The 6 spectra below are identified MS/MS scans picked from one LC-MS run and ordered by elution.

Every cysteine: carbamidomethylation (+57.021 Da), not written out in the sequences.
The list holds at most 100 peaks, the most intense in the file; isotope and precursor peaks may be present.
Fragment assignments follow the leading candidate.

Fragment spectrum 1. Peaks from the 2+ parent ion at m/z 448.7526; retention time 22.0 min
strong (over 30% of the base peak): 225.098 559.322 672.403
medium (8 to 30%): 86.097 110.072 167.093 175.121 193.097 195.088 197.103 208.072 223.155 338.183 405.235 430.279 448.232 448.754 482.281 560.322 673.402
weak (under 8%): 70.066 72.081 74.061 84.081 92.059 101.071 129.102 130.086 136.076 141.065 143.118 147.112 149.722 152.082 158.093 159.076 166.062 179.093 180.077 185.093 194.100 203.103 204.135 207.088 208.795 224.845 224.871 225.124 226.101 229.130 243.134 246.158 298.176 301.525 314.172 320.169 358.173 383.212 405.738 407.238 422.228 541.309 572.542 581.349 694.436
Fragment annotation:
175.121: y1 +R
246.158: y2 +A
430.279: y4 +AL
559.322: y5 +E
672.403: y6 +I
405.235: y7(2+) +H
225.098: b2 +SH
338.183: b3 +I
158.093: y1-NH3
229.130: y2-NH3
541.309: y5-H2O
207.088: b2-H2O
320.169: b3-H2O
197.103: a2
448.754: precursor(2+)
225.124: internal IE-H2O
243.134: internal IE
314.172: internal IEA
86.097: immonium L/I
110.072: immonium H
226.101: b2 iso1
405.738: y7(2+) iso1
560.322: y5 iso1
673.402: y6 iso1
Putative IDs: {"SHIEALAR": "99%"}
Mods: none | Mass error: +3.4 ppm | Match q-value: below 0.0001

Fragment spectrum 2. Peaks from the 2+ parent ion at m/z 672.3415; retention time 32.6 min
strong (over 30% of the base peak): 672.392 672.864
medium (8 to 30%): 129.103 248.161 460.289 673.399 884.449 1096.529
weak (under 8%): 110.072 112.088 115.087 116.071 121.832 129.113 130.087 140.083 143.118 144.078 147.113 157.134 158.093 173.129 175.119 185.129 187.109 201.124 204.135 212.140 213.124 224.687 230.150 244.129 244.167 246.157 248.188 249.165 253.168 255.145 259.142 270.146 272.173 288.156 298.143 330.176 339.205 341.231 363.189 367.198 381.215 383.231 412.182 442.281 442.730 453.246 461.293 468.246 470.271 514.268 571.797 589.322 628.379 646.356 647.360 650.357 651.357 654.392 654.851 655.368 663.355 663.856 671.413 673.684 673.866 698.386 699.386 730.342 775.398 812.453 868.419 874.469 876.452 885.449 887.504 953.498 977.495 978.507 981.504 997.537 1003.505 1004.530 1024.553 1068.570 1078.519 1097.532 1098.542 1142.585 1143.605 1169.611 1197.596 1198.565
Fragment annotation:
147.113: y1 +K
248.161: y2 +T
363.189: y3 +D
381.215: y6(2+) +REL
876.452: y7 +D
977.495: y8 +T
367.198: b4
468.246: b5 +T
868.419: b8 +DRE
981.504: b9 +L
1096.529: b10 +D
129.103: y1-H2O
130.087: y1-NH3
230.150: y2-H2O
1143.605: y10-H2O
1078.519: b10-H2O
339.205: a4
112.088: immonium R-NH3
129.113: immonium R
249.165: y2 iso1
978.507: y8 iso1
1097.532: b10 iso1
1098.542: b10 iso2
Putative IDs: {"[Gln->pyro-Glu]-QAALTDRELDTK": "90%"}
Mods: cyclisation to pyroglutamate on the N-terminus | Mass error: -3.3 ppm | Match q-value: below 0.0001

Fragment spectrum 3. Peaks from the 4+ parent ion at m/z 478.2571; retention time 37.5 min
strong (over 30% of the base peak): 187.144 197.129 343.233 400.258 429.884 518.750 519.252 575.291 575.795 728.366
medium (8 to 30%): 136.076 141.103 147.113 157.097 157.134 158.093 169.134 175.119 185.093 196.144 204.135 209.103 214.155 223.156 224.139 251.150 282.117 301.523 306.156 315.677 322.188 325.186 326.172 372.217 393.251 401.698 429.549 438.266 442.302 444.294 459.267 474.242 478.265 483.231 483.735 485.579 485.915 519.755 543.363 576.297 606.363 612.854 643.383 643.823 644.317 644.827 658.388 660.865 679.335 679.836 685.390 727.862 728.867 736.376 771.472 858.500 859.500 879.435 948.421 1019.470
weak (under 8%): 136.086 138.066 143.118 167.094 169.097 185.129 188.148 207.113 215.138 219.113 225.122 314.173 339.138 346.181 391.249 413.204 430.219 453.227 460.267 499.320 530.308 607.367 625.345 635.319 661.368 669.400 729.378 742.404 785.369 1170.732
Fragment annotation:
175.119: y1 +R
346.181: y4 +GGG
474.242: y6 +GA
315.677: y7(2+) +R
401.698: y9(2+) +GD
483.231: y10(2+) +Y
518.750: y11(2+) +A
575.291: y12(2+) +L
643.823: y13(2+) +H
429.549: y13(3+)
679.335: y14(2+) +A
453.227: y14(3+)
727.862: y15(2+) +P
485.579: y15(3+)
158.093: y1-NH3
785.369: y9-NH3
948.421: y10-NH3
1019.470: y11-NH3
224.139: b2-H2O
225.122: b2-NH3
325.186: b3-H2O
326.172: b3-NH3
438.266: b4-H2O
606.363: b6-H2O
372.217: b7-H2O(2+)
214.155: a2
141.103: internal PA-CO
157.134: internal LA-CO
169.097: internal PA
185.129: internal LA
187.144: internal LT-CO
197.129: internal LT-H2O
209.103: internal AH
215.138: internal LT
223.156: internal HL-CO
251.150: internal HL
306.156: internal PAH
322.188: internal AHL
136.076: immonium Y
188.148: internal LT-CO iso1
429.884: y13(3+) iso1
430.219: y13(3+) iso2
483.735: y10(2+) iso1
485.915: y15(3+) iso1
519.252: y11(2+) iso1
519.755: y11(2+) iso2
575.795: y12(2+) iso1
576.297: y12(2+) iso2
607.367: b6-H2O iso1
679.836: y14(2+) iso1
728.366: y15(2+) iso1
728.867: y15(2+) iso2
Putative IDs: {"QLTIPAHLAYGDRGAGGGR": "99%"}
Mods: none | Mass error: +3.9 ppm | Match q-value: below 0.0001

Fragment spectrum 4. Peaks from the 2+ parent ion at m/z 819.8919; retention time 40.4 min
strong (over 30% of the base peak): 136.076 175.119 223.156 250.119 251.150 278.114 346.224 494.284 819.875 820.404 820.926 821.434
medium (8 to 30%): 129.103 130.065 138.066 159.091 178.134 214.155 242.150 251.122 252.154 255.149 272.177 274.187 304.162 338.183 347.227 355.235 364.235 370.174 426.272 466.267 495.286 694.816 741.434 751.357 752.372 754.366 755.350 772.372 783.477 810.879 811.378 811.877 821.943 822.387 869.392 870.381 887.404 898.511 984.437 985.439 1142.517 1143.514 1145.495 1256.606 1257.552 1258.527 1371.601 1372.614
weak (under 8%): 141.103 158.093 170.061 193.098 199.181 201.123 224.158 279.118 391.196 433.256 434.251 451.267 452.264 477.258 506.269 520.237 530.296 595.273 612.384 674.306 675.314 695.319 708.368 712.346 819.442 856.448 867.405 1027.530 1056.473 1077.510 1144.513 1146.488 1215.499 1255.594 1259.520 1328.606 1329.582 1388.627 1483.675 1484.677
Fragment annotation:
175.119: y1 +R
338.183: y2 +Y
494.284: y3 +R
772.372: y5 +YD
887.404: y6 +D
1388.627: y10
694.816: y10(2+)
751.357: y11(2+) +L
251.150: b2 +HL
364.235: b3 +I
451.267: b4 +S
752.372: b6 +WD
867.405: b7 +D
1145.495: b9 +YD
158.093: y1-NH3
477.258: y3-NH3
754.366: y5-H2O
755.350: y5-NH3
869.392: y6-H2O
870.381: y6-NH3
1258.527: y9-NH3
1371.601: y10-NH3
1484.677: y11-NH3
346.224: b3-H2O
433.256: b4-H2O
223.156: a2
810.879: precursor-H2O(2+)
811.378: precursor-NH3(2+)
201.123: internal IS
136.076: immonium Y
159.091: immonium W
224.158: a2 iso1
252.154: b2 iso1
347.227: b3-H2O iso1
495.286: y3 iso1
695.319: y10(2+) iso1
811.877: precursor-NH3(2+) iso1
1146.488: b9 iso1
1259.520: y9-NH3 iso1
1372.614: y10-NH3 iso1
Putative IDs: {"HLISWDDYDRYR": "99%"}
Mods: none | Mass error: +6.5 ppm | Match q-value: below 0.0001 | Species: Streptomyces peucetius

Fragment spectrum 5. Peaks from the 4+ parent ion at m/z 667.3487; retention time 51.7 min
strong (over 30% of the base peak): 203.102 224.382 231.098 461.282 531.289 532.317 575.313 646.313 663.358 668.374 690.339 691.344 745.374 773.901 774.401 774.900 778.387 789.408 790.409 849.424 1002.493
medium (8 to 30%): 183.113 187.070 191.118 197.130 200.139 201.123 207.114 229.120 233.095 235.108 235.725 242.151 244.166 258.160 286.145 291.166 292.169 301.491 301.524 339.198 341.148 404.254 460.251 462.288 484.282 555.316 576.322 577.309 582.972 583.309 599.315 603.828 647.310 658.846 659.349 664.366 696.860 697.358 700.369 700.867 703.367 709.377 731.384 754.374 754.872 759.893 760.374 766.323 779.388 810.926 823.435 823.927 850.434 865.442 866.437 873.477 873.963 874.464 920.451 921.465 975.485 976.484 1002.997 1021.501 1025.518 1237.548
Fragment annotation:
460.251: y4
531.289: y5 +A
646.313: y6 +D
745.374: y7 +V
873.477: y8 +K
575.313: y10(2+) +YL
603.828: y11(2+) +G
696.860: y13(2+) +GE
754.374: y14(2+) +D
810.926: y15(2+) +L
231.098: b2 +TE
258.160: y2-H2O
203.102: a2
697.358: y13(2+) iso1
754.872: y14(2+) iso1
Putative IDs: {"TELFKGQLELDGEGYLKVDAPSTR": "90%"}
Mods: none | Mass error: +2.2 ppm | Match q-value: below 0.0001 | Species: Streptomyces peucetius

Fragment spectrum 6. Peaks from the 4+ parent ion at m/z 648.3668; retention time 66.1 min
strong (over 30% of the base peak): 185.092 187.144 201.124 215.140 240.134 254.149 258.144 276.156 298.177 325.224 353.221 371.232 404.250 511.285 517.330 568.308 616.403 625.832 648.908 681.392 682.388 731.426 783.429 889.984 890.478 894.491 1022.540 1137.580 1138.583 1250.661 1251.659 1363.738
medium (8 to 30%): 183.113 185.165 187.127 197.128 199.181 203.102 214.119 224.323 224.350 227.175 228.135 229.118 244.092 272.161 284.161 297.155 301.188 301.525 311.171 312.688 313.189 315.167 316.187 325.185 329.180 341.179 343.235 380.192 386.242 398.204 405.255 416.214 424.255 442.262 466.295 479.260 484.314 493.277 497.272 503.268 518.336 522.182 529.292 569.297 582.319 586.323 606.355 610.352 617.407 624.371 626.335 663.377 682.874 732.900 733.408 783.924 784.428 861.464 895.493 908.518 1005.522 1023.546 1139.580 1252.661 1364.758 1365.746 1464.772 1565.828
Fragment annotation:
276.156: y2 +EK
404.250: y3 +K
517.330: y4 +L
616.403: y5 +V
731.426: y6 +D
894.491: y7 +Y
1022.540: y8 +Q
1137.580: y9 +D
569.297: y9(2+)
1250.661: y10 +L
625.832: y10(2+)
1363.738: y11 +L
1464.772: y12 +T
732.900: y12(2+)
1565.828: y13 +T
783.429: y13(2+)
861.464: y15(2+) +GV
889.984: y16(2+) +G
272.161: b3 +LGT
371.232: b4 +V
484.314: b5 +I
258.144: y2-H2O
386.242: y3-H2O
1005.522: y8-NH3
503.268: y8-NH3(2+)
254.149: b3-H2O
353.221: b4-H2O
466.295: b5-H2O
624.371: b7-H2O
681.392: b8-H2O
908.518: b11-H2O
343.235: a4
183.113: internal TV-H2O
185.092: internal TT-H2O
187.144: internal TL-CO
197.128: internal TL-H2O
199.181: internal LL-CO
201.124: internal TV
203.102: internal TT
214.119: internal GGV
215.140: internal TL
227.175: internal LL
228.135: internal GIG
229.118: internal LD
244.092: internal DQ
298.177: internal TTL-H2O
315.167: internal SGIG
316.187: internal TTL
329.180: internal IASG
522.182: internal DQYD
405.255: y3 iso1
518.336: y4 iso1
617.407: y5 iso1
626.335: y10(2+) iso1
733.408: y12(2+) iso1
890.478: y16(2+) iso1
895.493: y7 iso1
1023.546: y8 iso1
1138.583: y9 iso1
1139.580: y9 iso2
1251.659: y10 iso1
1252.661: y10 iso2
Putative IDs: {"LGTVIASGIGGVTTLLDQYDVLKEK": "99%"}
Mods: none | Mass error: +4.5 ppm | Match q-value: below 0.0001 | Species: Streptomyces peucetius

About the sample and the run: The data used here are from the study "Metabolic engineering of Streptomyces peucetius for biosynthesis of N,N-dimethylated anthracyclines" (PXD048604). Derived from Streptomyces peucetius subsp. caesius. Enzymatic digestion was performed using trypsin. Instrument and fragmentation method: Q Exactive HF, HCD.